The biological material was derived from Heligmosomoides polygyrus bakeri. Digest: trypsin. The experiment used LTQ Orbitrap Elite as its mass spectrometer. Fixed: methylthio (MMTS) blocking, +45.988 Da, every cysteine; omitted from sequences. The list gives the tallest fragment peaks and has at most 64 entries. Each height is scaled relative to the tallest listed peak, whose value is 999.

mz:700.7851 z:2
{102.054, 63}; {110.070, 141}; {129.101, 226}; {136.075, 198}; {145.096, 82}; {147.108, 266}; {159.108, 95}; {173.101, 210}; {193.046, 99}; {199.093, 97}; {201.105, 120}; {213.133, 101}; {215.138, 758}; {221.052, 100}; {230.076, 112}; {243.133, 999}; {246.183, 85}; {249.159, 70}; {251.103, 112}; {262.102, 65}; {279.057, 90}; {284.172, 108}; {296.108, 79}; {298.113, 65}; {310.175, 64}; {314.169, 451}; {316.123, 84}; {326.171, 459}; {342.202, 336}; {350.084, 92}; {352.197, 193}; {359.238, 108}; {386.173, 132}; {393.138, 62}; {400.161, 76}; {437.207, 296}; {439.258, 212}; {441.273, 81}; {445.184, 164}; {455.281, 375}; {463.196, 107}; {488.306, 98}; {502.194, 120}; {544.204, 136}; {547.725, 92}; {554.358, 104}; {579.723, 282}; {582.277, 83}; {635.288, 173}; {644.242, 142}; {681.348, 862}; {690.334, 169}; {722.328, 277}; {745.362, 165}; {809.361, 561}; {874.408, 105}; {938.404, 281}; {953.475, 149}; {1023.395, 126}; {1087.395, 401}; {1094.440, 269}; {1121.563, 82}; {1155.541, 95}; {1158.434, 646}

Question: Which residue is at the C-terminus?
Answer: Lysine, symbol K.

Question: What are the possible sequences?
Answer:
* LEACESGSM(+15.99)FHK | 0.99

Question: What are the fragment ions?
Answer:
102.054 imm E
110.070 imm H
129.101 y1-H2O
215.138 a2
243.133 b2
284.172 y2
314.169 b3
350.084 internal EAC
544.204 y9 2+
547.725 y10-CH4SO 2+
579.723 y10 2+
644.242 y11 2+
722.328 y6
745.362 y7-CH4SO
809.361 y7
874.408 y8-CH4SO
938.404 y8
1023.395 y9-CH4SO
1087.395 y9
1094.440 y10-CH4SO
1158.434 y10

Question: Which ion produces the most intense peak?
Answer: The peak at m/z 243.133 is assigned to b2, which represents the first 2 residues (LE), charge 1+.